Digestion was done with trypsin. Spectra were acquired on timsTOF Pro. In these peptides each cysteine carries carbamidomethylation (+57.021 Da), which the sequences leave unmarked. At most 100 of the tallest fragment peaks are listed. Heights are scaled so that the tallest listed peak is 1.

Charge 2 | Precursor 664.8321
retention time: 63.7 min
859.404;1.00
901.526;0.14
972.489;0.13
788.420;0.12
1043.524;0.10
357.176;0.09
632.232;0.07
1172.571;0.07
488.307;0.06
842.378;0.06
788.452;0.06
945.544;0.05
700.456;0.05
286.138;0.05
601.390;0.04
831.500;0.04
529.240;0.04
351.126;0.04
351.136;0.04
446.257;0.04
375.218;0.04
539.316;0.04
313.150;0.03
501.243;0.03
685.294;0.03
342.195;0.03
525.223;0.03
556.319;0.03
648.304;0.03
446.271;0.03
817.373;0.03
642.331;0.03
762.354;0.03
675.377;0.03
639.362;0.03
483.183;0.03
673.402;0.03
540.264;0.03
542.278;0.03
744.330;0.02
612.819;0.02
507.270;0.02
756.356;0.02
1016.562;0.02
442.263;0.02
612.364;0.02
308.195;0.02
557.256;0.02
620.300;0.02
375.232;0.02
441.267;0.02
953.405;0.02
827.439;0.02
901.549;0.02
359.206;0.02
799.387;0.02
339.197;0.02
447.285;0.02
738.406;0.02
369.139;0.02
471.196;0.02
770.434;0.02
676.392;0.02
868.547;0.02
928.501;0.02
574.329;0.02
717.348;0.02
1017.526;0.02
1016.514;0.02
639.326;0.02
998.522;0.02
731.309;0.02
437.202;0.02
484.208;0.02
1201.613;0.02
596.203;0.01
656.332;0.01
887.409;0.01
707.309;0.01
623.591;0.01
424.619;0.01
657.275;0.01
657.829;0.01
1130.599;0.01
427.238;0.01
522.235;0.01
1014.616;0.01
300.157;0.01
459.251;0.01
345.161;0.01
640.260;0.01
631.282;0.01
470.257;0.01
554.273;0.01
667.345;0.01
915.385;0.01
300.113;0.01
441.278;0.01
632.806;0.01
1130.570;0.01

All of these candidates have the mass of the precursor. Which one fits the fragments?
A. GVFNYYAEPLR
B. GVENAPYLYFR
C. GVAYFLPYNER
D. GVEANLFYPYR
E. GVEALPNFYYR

GVEALPNFYYR (E). Matched b and y ions by option: 2 for A, 3 for B, 1 for C, 5 for D and 10 for E.

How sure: 99%
Fragment ions: 501.243 y3 +YYR | 648.304 y4 +F | 762.354 y5 +N | 859.404 y6 +P | 972.489 y7 +L | 1043.524 y8 +A | 1172.571 y9 +E | 286.138 b3 +GVE | 357.176 b4 +A | 470.257 b5 +L | 631.282 y4-NH3 | 842.378 y6-NH3 | 442.263 a5 | 522.235 internal-PNFY | 685.294 internal-PNFYY